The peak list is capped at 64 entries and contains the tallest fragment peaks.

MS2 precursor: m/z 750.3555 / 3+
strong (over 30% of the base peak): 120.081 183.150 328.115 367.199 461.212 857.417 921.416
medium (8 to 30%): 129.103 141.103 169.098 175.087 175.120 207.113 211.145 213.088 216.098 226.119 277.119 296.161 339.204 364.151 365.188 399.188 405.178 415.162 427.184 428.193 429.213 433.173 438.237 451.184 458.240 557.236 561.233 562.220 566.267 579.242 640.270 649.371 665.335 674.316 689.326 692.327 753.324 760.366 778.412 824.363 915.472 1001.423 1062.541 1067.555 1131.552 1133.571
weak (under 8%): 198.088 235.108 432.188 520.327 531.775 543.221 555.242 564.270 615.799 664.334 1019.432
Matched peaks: y3 +M[Oxidation]AK (365.188), y6 +GW[Oxidation]E (753.324), y7 +A (824.363), y8 +P (921.416), y8²⁺ (461.212), y10 +PL (1131.552), b2 +QS (216.098), b5 +SFE (579.242), b6 +I (692.327), b9 +PDD (1019.432), y1-H2O (129.103), y6-CH4SO (689.326), y7-CH4SO (760.366), y8-CH4SO (857.417), y8-CH4SO²⁺ (429.213), y10-CH4SO (1067.555), b2-H2O (198.088), b4-H2O (432.188), b4-NH3 (433.173), b5-H2O (561.233), b5-NH3 (562.220), b6-H2O (674.316), b9-H2O (1001.423), a6 (664.334), internal PAG (226.119), internal PDD (328.115), internal LPAG (339.204), internal SFE (364.151), internal PDDV (427.184), internal PAGW[Oxidation] (428.193), internal SSFE (451.184), internal PAGW[Oxidation]E (557.236), Imm-F (120.081)
Possible identities:
#1 QSSFEIPDDVPLPAGW[Oxidation]EM[Oxidation]AK: 40%

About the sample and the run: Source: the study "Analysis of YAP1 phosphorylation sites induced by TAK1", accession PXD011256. Taxon: Homo sapiens. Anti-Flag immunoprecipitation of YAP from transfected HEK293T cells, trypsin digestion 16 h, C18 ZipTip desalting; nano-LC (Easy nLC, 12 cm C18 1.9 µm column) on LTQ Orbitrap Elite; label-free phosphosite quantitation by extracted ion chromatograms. Experimental condition: strain: HEK293T; material: cells; genotype: Flag-YAP with HA-TAK1 overexpression; extract: anti-Flag immunoprecipitate (YAP). The digesting enzyme was trypsin. Measured on LTQ Orbitrap Elite (HCD).